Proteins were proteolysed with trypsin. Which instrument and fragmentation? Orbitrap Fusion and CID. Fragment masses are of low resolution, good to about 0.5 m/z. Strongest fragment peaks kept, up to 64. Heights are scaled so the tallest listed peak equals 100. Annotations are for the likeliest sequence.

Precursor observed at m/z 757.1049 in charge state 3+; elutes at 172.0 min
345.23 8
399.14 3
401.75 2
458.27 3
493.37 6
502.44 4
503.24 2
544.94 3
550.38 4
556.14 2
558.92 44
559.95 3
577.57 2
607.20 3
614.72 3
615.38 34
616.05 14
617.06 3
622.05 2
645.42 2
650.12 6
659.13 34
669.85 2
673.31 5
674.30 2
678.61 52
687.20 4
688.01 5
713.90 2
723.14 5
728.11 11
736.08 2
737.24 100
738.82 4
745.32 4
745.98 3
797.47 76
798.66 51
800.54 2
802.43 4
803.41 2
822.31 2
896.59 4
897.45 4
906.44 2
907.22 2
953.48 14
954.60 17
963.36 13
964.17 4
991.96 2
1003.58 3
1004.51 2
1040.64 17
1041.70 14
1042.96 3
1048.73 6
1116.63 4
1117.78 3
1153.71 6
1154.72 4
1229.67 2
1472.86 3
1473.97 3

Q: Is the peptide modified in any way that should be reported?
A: Yes, it has a TMT 6/10/11-plex tag on the N-terminus.

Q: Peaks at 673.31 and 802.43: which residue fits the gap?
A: Here the gap is 129.12, a match for glutamate (E) with its residue mass of 129.04.

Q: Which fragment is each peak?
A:
b13^2	737.24
y7	797.47
b12-H2O^2	678.61
y7+i	798.66
b9^2	558.92
b11^2	659.13
b10^2	615.38
y10	1040.64
y9	953.48
b17^2	963.36
b13-H2O^2	728.11
y3	345.23
y11	1153.71
b5	673.31
y8	896.59
y11+i	1154.72
b9	1116.63
b6	802.43
b8	1003.58
b13	1472.86
b13+i	1473.97
b9+i	1117.78
y4	458.27
b8+i	1004.51
y11^2	577.57
b5+i	674.30
b6+i	803.41
b10	1229.67

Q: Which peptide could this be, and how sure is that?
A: (+229.16)-GISSVESNLLSGVPELLGLR
Certainty: confident, 99%
Next best: none close

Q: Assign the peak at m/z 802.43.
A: m/z 802.43 represents b6, namely the first 6 residues (GISSVE), charge 1+.